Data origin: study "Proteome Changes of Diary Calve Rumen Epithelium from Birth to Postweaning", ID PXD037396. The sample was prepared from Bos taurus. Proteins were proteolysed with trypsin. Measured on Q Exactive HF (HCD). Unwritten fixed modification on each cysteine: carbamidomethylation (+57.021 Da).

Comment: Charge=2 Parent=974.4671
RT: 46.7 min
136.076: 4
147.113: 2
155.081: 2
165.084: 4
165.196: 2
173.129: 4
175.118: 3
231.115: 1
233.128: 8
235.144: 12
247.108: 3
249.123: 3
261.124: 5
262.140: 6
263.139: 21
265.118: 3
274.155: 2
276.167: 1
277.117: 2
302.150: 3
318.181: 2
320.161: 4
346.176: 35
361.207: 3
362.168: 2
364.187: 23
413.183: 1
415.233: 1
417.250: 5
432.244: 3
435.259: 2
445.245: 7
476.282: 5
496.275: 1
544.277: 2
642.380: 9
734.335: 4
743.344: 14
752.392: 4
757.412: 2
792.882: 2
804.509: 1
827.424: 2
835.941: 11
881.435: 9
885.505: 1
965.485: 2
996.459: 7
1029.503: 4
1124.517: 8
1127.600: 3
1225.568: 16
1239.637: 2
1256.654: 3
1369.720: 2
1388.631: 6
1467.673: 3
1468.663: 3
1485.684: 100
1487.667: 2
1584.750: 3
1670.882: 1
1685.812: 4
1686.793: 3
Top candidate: VYTVPYTQDEFESITR 0.99
Modified residues: none
Calculated mass: 1946.9262 Da
Explained intensity: 77%
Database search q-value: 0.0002
Stretches of unproven order: V1-Y2, F11-E12, S13-I14
Assigned peaks: [(136.08, "immonium Y"), (175.12, "y1+"), (233.13, "int. PY-CO"), (235.14, "a2+"), (247.11, "int. YT-H2O"), (249.12, "int. EF-CO"), (261.12, "int. PY"), (263.14, "b2+"), (265.12, "int. YT"), (276.17, "y2+"), (277.12, "int. EF"), (346.18, "b3-H2O+"), (362.17, "int. PYT"), (364.19, "b3+"), (445.25, "b4-H2O+"), (476.28, "y4+"), (734.34, "y12-H2O++"), (743.34, "y12++"), (752.39, "y6+"), (792.88, "y13++"), (881.44, "y7+"), (996.46, "y8+"), (1124.52, "y9+"), (1225.57, "y10+"), (1388.63, "y11+"), (1467.67, "y12-H2O+"), (1468.66, "y12-NH3+"), (1485.68, "y12+"), (1584.75, "y13+"), (1685.81, "y14+")]